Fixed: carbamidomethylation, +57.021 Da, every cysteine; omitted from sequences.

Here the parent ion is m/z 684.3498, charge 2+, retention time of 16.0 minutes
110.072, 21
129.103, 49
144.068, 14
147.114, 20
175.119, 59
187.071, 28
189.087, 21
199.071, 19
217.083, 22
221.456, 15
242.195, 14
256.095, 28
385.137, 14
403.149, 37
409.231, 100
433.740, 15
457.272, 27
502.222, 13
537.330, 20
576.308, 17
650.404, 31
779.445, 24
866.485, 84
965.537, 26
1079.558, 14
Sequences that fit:
* DTGEVSELKPHR	confident, 99%
Modifications: none; Molecular formula: C57H94N18O21; Precursor error: +0.7 ppm; Bond coverage: 8 of 11; Source protein: Cell wall-associated serine protease PrtA (prtA, A0A0H2ZRA8); Protein positions: 1957-1968; Order taken from the database: D1-T2, G3-E4, P10-H11
Fragment ions:
- 110.07: Imm-H
- 175.12: y1
- 187.07: internal GE
- 189.09: a2
- 199.07: b2-H2O
- 217.08: b2
- 256.10: b3-H2O
- 385.14: b4-H2O
- 403.15: b4
- 409.23: y3
- 433.74: y7++
- 502.22: b5
- 537.33: y4
- 576.31: y10++
- 650.40: y5
- 779.45: y6
- 866.49: y7
- 965.54: y8

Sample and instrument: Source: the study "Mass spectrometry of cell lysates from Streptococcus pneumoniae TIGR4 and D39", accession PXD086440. The study covers Streptococcus pneumoniae TIGR4 and Streptococcus pneumoniae D39. Experimental condition: strain: TIGR4; genotype: wild type; material: cell lysate; extract: size-exclusion fractions 4-5, >10 kDa, SDS-PAGE band. The protease used was trypsin. Mass spectrometer: Q Exactive HF.